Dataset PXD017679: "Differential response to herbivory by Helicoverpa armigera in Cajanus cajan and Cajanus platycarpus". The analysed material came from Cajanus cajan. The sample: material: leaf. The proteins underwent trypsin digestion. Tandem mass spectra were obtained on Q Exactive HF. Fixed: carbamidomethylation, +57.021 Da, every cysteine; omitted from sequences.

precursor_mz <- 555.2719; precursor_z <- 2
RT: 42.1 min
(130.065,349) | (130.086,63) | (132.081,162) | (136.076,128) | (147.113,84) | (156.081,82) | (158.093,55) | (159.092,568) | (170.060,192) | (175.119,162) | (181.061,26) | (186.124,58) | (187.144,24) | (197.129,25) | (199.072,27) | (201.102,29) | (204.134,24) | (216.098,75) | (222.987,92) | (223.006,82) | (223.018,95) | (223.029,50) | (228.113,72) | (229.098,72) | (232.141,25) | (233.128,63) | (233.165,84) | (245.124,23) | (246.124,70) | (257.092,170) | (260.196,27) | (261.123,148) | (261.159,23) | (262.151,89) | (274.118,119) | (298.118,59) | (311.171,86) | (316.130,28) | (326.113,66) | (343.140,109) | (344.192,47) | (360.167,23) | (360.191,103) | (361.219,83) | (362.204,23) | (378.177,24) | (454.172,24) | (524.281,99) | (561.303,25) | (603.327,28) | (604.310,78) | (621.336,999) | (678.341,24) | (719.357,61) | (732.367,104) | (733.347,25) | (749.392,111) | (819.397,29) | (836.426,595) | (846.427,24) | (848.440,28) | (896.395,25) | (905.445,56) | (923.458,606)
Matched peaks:
m/z 175.119: y1 +R
m/z 262.151: y2 +S
m/z 361.219: y3 +V
m/z 524.281: y4 +Y
m/z 621.336: y5 +P
m/z 311.171: y5++
m/z 749.392: y6 +Q
m/z 836.426: y7 +S
m/z 923.458: y8 +S
m/z 274.118: b2 +WS
m/z 158.093: y1-NH3
m/z 245.124: y2-NH3
m/z 344.192: y3-NH3
m/z 603.327: y5-H2O
m/z 604.310: y5-NH3
m/z 732.367: y6-NH3
m/z 819.397: y7-NH3
m/z 905.445: y8-H2O
m/z 343.140: b3-H2O
m/z 246.124: a2
m/z 216.098: internal SQ
m/z 233.128: internal PY-CO
m/z 261.123: internal PY
m/z 360.191: internal PYV
m/z 136.076: imm. Y
m/z 159.092: imm. W
Candidate: WSSQPYVSR
How sure: firm, 99%
Mods: none
Molecular formula: C50H72N14O15
Calculated mass: 1108.5302 Da
Bonds covered: 8 of 8
Protein: Uncharacterized protein (KK1_044294, A0A151QWM9)
Position in protein: 80-88